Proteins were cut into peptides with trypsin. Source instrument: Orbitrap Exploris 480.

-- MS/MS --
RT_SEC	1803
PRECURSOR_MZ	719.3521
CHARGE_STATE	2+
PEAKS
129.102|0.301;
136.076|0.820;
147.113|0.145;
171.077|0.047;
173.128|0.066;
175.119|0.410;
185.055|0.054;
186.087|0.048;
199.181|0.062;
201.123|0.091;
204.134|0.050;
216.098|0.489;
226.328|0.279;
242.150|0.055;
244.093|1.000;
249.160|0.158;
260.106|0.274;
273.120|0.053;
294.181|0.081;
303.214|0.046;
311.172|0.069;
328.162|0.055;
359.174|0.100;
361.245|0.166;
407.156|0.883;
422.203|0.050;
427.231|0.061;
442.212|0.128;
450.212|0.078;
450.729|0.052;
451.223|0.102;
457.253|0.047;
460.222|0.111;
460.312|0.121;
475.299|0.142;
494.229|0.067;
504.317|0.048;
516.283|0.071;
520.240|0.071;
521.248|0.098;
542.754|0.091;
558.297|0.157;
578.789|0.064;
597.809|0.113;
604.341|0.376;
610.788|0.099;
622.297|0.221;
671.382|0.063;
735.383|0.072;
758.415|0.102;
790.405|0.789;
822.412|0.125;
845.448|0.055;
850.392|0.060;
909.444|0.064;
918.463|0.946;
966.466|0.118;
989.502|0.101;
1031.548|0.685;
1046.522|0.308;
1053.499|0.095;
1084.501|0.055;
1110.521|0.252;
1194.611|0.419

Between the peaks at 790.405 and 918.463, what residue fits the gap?
Taking the difference yields 128.058, in agreement with glutamine (Q), residue mass 128.059.

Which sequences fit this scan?
NEYLQADEATKR
Assignment confidence: very high, 99%

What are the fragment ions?
imm(Y) 136.076, y1 175.119, a2 216.098, int. LQ 242.150, b2 244.093, y2 303.214, b3 407.156, y8-H2O 2+ 450.729, y8-NH3 2+ 451.223, y4 475.299, y9 2+ 516.283, b4 520.240, y10 2+ 597.809, y5 604.341, y7 790.405, y8 918.463, y9 1031.548, y10 1194.611

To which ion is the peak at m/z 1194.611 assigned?
The peak at m/z 1194.611 belongs to y10, i.e. the last 10 residues (YLQADEATKR), charge 1+.